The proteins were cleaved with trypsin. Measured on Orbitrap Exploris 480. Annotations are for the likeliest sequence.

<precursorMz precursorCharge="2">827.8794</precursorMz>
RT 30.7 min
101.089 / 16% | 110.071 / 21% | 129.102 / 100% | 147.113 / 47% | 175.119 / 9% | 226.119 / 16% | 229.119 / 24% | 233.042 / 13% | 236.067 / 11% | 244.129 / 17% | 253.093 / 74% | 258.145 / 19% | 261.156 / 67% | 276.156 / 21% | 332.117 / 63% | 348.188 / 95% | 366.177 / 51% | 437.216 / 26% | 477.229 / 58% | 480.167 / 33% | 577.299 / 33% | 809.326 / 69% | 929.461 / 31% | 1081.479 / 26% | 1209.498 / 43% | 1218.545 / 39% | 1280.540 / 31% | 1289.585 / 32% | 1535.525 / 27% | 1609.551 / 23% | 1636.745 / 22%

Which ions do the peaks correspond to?
mz,ion
147.113,y1 +K
276.156,y2 +E
1081.479,y9
1218.545,y10 +H
1289.585,y11 +A
253.093,b2 +DH
366.177,b3 +L
437.216,b4 +A
929.461,b8
1209.498,b10 +MC(mmts)
1280.540,b11 +A
129.102,y1-H2O
258.145,y2-H2O
110.071,immonium H

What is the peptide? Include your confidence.
DHLAHVQQMC(mmts)AVEK
Confidence: 99%

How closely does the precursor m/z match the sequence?
We calculate m/z 827.8786, so the error is +1.0 ppm.